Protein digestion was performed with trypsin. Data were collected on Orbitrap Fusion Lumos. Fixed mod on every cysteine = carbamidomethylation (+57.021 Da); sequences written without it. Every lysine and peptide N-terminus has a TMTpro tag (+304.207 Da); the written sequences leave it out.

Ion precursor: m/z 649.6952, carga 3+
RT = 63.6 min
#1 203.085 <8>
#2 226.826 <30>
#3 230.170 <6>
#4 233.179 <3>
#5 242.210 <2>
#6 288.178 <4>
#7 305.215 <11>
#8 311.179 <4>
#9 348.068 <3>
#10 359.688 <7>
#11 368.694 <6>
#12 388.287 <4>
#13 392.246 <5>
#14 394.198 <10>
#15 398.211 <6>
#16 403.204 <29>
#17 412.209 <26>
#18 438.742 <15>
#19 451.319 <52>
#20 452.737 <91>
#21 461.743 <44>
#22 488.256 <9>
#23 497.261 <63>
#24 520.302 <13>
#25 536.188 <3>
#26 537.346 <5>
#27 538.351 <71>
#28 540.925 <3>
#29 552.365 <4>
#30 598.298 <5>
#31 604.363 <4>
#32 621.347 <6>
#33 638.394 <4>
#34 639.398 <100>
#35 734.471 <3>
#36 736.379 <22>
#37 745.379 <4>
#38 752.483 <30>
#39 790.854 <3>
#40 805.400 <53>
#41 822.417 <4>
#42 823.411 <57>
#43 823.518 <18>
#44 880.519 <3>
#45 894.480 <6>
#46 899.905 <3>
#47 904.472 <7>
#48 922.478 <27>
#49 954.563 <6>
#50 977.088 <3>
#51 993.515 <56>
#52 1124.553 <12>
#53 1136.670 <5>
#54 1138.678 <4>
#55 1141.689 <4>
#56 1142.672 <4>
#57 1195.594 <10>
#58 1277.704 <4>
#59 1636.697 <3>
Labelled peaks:
203.09	internal AM
305.22	cleaved tag
392.25	b1
451.32	y1
520.30	b2
538.35	y2
621.35	b3
639.40	y3
734.47	y4-H2O
736.38	b4
752.48	y4
805.40	b5-H2O
823.41	b5
823.52	y5
894.48	a6
904.47	b6-H2O
922.48	b6
954.56	y6
993.52	b7
1124.55	b8
1195.59	b9
Match: SQTN[Deamidated]SVAMAITSK
Confidence: almost certain, 99%
Could also be: -
PTMs: deamidation on N4
Formula: C70[13C]14H145N17[15N]4O28S
Mass error: -0.1 ppm
Intensity explained: 57%
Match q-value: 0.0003
Measured neutral mass: 1946.064 Da
Stretches of unproven order: none